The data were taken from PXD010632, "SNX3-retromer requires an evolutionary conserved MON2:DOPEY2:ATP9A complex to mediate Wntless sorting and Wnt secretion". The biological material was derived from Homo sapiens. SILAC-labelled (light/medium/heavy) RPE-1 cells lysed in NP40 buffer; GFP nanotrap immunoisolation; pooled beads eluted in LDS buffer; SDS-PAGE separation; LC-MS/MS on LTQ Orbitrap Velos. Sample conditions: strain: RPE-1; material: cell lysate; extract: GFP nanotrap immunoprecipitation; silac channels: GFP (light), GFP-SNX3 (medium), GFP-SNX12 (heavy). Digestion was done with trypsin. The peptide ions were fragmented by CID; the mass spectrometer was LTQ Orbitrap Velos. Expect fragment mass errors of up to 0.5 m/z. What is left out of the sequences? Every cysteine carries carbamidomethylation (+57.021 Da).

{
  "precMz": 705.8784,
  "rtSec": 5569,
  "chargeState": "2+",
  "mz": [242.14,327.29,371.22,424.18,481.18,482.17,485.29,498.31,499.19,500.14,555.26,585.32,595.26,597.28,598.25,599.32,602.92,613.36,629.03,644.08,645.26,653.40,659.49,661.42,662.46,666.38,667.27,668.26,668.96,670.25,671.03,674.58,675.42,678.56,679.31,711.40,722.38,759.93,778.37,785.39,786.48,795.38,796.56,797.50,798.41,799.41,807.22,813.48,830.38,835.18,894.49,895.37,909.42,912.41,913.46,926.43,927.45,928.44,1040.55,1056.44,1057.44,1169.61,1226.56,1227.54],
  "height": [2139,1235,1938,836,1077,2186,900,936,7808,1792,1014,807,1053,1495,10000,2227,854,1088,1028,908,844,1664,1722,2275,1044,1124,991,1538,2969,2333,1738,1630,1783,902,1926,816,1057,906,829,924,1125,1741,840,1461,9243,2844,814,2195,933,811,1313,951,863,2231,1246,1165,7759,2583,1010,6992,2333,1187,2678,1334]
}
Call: ALGLEESLVQEGR(+10.01)
P(correct): 99%
PTMs: a heavy SILAC label on R13
Chemical formula: C53[13C]6H101N13[15N]4O22
Theoretical neutral mass: 1409.7390 Da
Mass error: +2.3 ppm
Intensity explained: 66%
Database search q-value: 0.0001
Source protein: Microtubule-associated protein 1A (MAP1A, P78559)
Location: 1620-1632
Observed mass: 1409.742 Da
Ions assigned:
y3 +EGR(+10.01)	371.22
y4 +Q	499.19
y5 +V	598.25
y6 +L	711.40
y7 +S	798.41
y8 +E	927.45
y9 +E	1056.44
b6	613.36
b8 +SL	813.48
b9 +V	912.41
b10 +Q	1040.55
y4-H2O	481.18
y4-NH3	482.17
y8-H2O	909.42
b6-H2O	595.26
b8-H2O	795.38
b9-H2O	894.49
a4	327.29
a8	785.39
y2 or b3	242.14
y10(2+) or a6	585.32
y10 or b11	1169.61
y11 or b12	1226.56
y4 13C	500.14
y5 13C	599.32
b8-H2O 13C	796.56
y7 13C	799.41
b9-H2O 13C	895.37
b9 13C	913.46
y8 13C	928.44
y9 13C	1057.44